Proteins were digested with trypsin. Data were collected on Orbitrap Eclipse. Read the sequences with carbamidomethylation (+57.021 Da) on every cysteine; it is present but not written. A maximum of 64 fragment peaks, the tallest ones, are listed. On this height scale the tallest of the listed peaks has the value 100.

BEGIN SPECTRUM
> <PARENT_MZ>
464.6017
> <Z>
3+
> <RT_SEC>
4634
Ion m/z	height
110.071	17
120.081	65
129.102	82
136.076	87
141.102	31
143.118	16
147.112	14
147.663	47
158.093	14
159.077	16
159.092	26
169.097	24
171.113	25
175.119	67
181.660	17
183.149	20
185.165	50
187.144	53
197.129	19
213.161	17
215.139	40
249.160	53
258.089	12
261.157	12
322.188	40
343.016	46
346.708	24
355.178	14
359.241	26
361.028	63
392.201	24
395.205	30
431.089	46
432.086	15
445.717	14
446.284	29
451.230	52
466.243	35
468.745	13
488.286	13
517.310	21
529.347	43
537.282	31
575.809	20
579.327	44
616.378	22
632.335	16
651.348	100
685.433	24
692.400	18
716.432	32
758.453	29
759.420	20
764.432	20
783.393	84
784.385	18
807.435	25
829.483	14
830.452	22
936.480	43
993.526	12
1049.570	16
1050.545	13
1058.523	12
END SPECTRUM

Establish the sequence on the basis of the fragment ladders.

Taking the precursor at m/z 464.6017 with its charge of 3+, we get a neutral mass of 1390.783 Da.

y ladder as read from the C-terminus, with water plus a proton (19.018) as the base:
y1 175.119: +156.101 = R
y2 322.188: +147.069 = F
y3 451.230: +129.042 = E
y4 579.327: +128.097 = K
y5 692.400: +113.073 = L/I
y6 807.435: +115.035 = D
y7 936.480: +129.045 = E
y8 1049.570: +113.090 = L/I
Subtracting the last y ion from MH+: 342.22 = a gap that this step does not resolve

Result: <gap 342.22>LEDLKEFR, incomplete where a mass is shown. Leu and Ile weigh the same, so both are written L.

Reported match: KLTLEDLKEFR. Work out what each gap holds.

342.22: KLT, 342.227 by calculation
Total: 1390.782 Da calculated, 1390.783 Da from the precursor.

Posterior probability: 99%
Ions assigned: y1 (175.12); imm F (120.08); y3 (451.23); y4 (579.33); y7 (936.48); y2 (322.19); y6 (807.44); y5++ (346.71); y9++ (575.81); y5 (692.40); y8 (1049.57); y1-NH3 (158.09); y7++ (468.75)